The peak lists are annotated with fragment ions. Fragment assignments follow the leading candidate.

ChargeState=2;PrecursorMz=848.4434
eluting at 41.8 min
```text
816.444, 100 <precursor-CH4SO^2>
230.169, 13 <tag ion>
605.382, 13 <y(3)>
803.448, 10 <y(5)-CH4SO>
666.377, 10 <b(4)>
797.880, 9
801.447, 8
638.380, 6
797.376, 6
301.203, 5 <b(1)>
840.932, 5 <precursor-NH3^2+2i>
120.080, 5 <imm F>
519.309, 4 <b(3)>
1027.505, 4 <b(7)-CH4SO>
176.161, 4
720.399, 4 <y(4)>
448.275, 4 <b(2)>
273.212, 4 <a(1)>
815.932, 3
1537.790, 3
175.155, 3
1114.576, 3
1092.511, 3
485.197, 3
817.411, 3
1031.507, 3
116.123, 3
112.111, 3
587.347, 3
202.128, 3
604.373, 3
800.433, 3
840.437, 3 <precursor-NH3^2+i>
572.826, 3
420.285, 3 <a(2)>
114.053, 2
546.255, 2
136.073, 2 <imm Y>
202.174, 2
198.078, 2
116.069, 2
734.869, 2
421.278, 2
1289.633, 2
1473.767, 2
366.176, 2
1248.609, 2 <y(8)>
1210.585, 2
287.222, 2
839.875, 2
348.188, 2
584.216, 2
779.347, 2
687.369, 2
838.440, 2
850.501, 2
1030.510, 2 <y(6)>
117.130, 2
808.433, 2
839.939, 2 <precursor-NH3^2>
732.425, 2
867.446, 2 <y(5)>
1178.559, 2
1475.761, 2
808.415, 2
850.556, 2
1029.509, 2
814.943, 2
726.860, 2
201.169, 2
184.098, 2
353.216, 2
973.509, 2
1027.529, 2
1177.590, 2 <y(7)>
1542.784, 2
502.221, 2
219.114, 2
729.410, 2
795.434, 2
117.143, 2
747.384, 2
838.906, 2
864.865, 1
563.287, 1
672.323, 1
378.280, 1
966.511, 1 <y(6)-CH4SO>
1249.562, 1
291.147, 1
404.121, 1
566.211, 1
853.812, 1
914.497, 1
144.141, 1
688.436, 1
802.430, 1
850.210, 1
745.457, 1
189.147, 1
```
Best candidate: [+229.1629]-AFAFYM[+15.9949]DTQK[+229.1629]
Reliability: 99%
Close rivals: nothing close
Modified residues: a TMT 6/10/11-plex tag on the N-terminus, oxidation on M6 and a TMT 6/10/11-plex tag on K10; Molecular formula: C73[13C]8H120N14[15N]2O21S; Calculated monoisotopic mass: 1694.8744 Da; Precursor error: -1.3 ppm; Share of listed intensity explained: 53%; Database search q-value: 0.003; Peptide ends: one end was not made by the enzyme; Order not fixed by the main ion series: T8-K10

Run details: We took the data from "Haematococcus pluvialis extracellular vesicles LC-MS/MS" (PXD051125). Sample conditions: organism: Haematococcus pluvialis; material: extracellular vesicles from culture medium; treatment: high light (350 µmol/m2/s) and sodium acetate (45 mM) stress; extract: exosome protein extraction kit, tryptic peptides; method: TMT labelling, HPLC fractionation, LC-MS/MS. Peptides were generated by digestion with trypsin.